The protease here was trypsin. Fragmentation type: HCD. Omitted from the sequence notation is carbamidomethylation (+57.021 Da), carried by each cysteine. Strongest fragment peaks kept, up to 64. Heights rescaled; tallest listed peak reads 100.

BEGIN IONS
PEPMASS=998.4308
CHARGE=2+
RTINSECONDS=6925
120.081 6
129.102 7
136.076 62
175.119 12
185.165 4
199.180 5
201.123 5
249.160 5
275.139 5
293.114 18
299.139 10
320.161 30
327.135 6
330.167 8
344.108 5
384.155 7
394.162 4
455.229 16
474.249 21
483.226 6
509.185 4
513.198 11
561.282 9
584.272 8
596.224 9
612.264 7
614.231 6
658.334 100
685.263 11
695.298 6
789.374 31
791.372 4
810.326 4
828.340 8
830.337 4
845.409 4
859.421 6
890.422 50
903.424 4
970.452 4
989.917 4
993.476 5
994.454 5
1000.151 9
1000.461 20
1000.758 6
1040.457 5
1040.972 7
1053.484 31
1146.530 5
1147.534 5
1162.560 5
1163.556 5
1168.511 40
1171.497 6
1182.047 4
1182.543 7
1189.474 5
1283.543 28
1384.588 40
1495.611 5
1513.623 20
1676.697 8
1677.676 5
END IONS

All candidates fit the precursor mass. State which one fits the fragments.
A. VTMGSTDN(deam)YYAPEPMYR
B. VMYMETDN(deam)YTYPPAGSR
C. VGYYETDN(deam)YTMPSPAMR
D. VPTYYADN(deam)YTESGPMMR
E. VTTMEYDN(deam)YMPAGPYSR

Best fit: C
Tally of matched b and y ions: 2 for A, 2 for B, 16 for C, 1 for D and 2 for E.

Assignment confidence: confident
Ions assigned:
129.10 a2
136.08 immonium Y
175.12 y1
293.11 YE internal
299.14 YY-CO internal
320.16 b3
327.14 YY internal
384.16 GYY internal
394.16 YET internal
455.23 a4
474.25 y4
483.23 b4
509.19 YETD internal
513.20 GYYE internal
561.28 y5
584.27 a5
612.26 b5
658.33 y6
695.30 b6-H2O
789.37 y7
810.33 b7-H2O
828.34 b7
830.34 y14-NH3(2+)
890.42 y8
989.92 p-NH3(2+)
1053.48 y9
1168.51 y10
1189.47 b10-H2O
1283.54 y11
1384.59 y12
1495.61 y13-H2O
1513.62 y13
1676.70 y14